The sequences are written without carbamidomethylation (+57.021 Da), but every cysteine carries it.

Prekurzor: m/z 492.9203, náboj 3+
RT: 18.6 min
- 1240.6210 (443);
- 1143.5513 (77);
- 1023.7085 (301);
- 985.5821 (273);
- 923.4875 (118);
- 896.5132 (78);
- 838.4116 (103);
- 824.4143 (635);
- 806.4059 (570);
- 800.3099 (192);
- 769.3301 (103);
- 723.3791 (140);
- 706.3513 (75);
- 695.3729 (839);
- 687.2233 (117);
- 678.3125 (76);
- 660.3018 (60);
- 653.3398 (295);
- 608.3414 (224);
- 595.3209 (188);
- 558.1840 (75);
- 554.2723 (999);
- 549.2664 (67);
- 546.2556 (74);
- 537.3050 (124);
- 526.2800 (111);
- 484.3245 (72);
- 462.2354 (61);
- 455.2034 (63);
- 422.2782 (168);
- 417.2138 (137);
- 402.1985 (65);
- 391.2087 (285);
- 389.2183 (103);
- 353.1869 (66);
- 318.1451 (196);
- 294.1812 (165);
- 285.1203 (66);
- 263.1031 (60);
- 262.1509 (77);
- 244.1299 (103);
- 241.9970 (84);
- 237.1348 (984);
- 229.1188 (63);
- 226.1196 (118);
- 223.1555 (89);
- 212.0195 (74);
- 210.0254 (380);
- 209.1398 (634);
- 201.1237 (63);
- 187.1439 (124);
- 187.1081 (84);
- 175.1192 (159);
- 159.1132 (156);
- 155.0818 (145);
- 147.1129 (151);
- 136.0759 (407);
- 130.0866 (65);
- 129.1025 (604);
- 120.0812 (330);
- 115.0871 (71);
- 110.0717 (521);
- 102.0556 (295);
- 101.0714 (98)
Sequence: unassigned
Observed mass: 1475.739 Da

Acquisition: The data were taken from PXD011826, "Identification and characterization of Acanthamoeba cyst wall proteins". Sample from Acanthamoeba castellanii str. Neff. Cysts bead-beaten, cyst walls purified on Percoll gradient and membrane filtration, reduced, alkylated, trypsin or chymotrypsin digestion; C18 nanoUPLC, 2-40% ACN gradient 40 or 90 min, Q Exactive or Q Exactive HF, data-dependent. Experimental condition: strain: Neff; material: purified mature cyst walls. Protease for the digest: trypsin.